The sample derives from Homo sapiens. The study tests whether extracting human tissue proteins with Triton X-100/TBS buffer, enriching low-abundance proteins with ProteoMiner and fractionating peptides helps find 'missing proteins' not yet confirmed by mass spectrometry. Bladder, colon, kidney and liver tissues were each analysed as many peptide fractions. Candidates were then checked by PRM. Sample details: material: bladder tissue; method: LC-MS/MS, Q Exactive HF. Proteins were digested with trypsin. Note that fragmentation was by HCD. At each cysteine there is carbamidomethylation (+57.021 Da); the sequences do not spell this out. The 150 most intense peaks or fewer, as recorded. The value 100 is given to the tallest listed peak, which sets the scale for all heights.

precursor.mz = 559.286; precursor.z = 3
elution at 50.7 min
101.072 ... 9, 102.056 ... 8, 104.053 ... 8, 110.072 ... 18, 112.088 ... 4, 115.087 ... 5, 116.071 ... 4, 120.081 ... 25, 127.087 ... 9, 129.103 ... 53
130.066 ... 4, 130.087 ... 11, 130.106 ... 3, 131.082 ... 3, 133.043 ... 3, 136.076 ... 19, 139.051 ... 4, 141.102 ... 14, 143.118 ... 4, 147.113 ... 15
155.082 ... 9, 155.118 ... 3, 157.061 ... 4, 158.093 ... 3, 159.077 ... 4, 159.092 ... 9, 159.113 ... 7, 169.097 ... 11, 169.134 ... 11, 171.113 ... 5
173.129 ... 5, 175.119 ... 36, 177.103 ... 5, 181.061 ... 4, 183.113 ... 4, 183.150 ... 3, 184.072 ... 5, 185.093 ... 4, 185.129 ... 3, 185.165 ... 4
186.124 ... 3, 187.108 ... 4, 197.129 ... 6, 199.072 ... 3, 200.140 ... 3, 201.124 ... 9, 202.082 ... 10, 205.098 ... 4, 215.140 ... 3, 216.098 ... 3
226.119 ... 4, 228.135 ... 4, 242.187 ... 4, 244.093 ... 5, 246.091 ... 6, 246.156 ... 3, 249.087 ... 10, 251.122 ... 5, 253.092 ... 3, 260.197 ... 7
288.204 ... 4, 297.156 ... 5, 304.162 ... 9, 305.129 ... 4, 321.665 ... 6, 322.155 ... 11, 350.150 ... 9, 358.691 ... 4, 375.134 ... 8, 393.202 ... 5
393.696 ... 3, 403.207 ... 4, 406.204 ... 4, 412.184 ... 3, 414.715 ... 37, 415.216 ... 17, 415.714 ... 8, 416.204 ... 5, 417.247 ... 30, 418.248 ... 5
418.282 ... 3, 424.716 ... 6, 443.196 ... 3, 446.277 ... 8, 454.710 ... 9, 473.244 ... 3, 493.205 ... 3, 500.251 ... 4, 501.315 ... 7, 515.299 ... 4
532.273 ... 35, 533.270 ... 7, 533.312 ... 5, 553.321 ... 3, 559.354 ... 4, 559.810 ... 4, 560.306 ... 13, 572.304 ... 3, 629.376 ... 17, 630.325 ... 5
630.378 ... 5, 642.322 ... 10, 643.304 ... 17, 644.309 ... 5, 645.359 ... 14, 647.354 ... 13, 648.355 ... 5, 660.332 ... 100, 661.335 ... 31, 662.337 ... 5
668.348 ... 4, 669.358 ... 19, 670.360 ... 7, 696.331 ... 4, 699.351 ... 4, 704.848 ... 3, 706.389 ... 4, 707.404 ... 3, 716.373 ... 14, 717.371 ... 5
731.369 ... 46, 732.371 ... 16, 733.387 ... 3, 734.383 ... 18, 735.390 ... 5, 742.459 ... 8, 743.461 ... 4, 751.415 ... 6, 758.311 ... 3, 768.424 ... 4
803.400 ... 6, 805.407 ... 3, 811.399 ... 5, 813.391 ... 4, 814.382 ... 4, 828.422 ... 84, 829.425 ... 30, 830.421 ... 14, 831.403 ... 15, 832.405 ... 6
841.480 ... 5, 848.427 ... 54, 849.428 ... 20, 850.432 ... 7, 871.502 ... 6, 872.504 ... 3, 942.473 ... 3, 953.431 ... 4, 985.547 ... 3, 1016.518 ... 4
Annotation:
| m/z | ion |
|---|---|
| 660.332 | y5 |
| 828.422 | y7 |
| 848.427 | b8 |
| 731.369 | y6 |
| 414.715 | y7++ |
| 175.119 | y1 |
| 532.273 | y4 |
| 661.335 | y5 iso1 |
| 417.247 | y3 |
| 829.425 | y7 iso1 |
| 120.081 | F immonium |
| 849.428 | b8 iso1 |
| 734.383 | b7 |
| 415.216 | y7++ iso1 |
| 643.304 | y5-NH3 |
| 732.371 | y6 iso1 |
| 831.403 | b8-NH3 |
| 830.421 | y7 iso2 |
| 141.102 | b3-H2O++ |
| 716.373 | b7-H2O |
| 647.354 | b6 |
| 169.097 | internal PA |
| 322.155 | y5-NH3++ |
| 642.322 | y5-H2O |
| 202.082 | internal SN |
| 101.072 | Q immonium |
| 304.162 | y2 |
| 415.714 | y7++ iso2 |
| 446.277 | b4 |
| 102.056 | E immonium |
| 850.432 | b8 iso2 |
| 321.665 | y5-H2O++ |
| 424.716 | b8++ |
| 832.405 | b8-NH3 iso1 |
| 244.093 | internal QD |
| 416.204 | b8-NH3++ |
| 735.390 | b7 iso1 |
| 648.355 | b6 iso1 |
| 662.337 | y5 iso2 |
| 533.312 | b5 |
| 644.309 | y5-NH3 iso1 |
| 811.399 | y7-NH3 |
| 297.156 | internal PAQ |
| 184.072 | internal SN-H2O |
| 717.371 | b7-H2O iso1 |
| 630.325 | b6-NH3 |
| 177.103 | internal GF-CO |
| 418.248 | y3 iso1 |
| 171.113 | internal LG |
| 242.187 | b2 |
| 112.088 | R-NH3 immonium |
| 406.204 | y7-NH3++ |
| 500.251 | b10-NH3++ |
| 358.691 | b7-H2O++ |
| 706.389 | a7 |
| 143.118 | internal LG-CO |
| 205.098 | internal GF |
| 515.299 | b5-H2O |
| 1016.518 | b10 |
| 158.093 | y1-NH3 |
| 418.282 | a4 |
| 473.244 | b9++ |
| 216.098 | internal QD-CO |
| 412.184 | internal PAQD |
| 942.473 | y8 |
Putative IDs:
1) KLGFSNSNPAQDLER	very high
PTMs: none; Elemental formula: C71H114N22O25; Explained intensity: 63%; Protein: Engulfment and cell motility protein 3 (ELMO3, Q96BJ8); Taxon: Homo sapiens